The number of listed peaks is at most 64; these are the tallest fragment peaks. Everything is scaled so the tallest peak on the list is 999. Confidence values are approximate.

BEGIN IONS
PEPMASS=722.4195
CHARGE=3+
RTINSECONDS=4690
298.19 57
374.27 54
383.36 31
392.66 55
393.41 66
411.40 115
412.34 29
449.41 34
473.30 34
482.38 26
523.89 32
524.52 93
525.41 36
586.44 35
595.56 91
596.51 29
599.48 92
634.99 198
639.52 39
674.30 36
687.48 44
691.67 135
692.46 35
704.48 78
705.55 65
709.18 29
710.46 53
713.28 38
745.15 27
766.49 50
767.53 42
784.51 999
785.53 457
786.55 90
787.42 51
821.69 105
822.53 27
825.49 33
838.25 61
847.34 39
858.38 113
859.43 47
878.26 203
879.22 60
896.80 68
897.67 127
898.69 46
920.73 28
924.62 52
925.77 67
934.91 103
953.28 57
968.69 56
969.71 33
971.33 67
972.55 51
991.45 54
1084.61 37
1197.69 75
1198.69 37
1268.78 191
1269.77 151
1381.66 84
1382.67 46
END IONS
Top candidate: ALLIIADDVSGEALPTLVLNK (99%)
Formula: C98H169N23O31; Precursor error: +0.5 ppm; Cleavages seen: 15 of 20; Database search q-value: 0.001; Observed mass: 2164.237 Da
What each peak is: 374.27 y3, 383.36 a4, 393.41 b4-18, 411.40 b4, 412.34 b4 iso1, 449.41 y8^2, 473.30 y4, 524.52 b5, 525.41 b5 iso1, 586.44 y5, 595.56 b6, 596.51 b6 iso1, 599.48 b12^2, 634.99 b13^2, 687.48 y6, 691.67 b14^2, 710.46 b7, 784.51 y7, 785.53 y7 iso1, 821.69 y16^2, 825.49 b8, 878.26 y17^2, 897.67 y8, 898.69 y8 iso1, 924.62 b9, 934.91 y18^2, 953.28 b19^2, 968.69 y9, 969.71 y9 iso1, 1197.69 b12, 1198.69 b12 iso1, 1268.78 b13, 1269.77 b13 iso1

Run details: The proteins were cleaved with trypsin. Run on LTQ Orbitrap Velos, fragmented with CID. Fragment tolerance: 0.5 m/z.